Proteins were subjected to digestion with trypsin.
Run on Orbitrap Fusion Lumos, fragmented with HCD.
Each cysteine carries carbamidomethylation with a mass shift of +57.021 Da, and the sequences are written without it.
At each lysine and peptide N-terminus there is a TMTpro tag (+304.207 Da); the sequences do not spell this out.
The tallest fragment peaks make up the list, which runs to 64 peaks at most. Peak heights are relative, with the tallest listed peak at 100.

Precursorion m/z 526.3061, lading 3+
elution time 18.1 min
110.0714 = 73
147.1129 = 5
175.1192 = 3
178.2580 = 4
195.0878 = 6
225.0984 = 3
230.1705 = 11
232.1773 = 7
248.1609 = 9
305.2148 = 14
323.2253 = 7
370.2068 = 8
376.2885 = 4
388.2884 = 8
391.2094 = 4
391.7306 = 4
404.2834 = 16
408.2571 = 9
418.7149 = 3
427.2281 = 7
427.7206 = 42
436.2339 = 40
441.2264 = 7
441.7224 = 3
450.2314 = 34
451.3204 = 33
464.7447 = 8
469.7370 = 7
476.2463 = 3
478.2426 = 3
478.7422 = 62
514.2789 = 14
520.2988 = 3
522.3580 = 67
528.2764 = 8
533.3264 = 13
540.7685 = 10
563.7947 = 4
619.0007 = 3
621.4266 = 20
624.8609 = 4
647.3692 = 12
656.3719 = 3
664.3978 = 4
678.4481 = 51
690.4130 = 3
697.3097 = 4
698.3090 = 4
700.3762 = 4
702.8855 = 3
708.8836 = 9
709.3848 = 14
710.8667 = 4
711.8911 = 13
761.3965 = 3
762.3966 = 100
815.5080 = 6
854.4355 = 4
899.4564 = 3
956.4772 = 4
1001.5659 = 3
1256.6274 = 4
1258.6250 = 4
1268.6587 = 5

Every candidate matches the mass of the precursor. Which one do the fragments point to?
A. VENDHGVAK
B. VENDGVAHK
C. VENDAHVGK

Result: A, VENDHGVAK.

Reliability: confident, 99%
What each peak is:
b4 762.3966
H immonium 110.0714
y2 522.3580
b6(2+) 478.7422
y4 678.4481
b5(2+) 450.2314
y1 451.3204
y3 621.4266
b1 404.2834
y7-17(2+) 514.2789
intact tag 305.2148
b2 533.3264
b3 647.3692
y5(2+) 408.2571
b7(2+) 528.2764
b6-18(2+) 469.7370
b5-18(2+) 441.2264
y5 815.5080
internal HG 195.0878
b8(2+) 563.7947
a1 376.2885
b6 956.4772
b5 899.4564
b5-17(2+) 441.7224
precursor-18(3+) 520.2988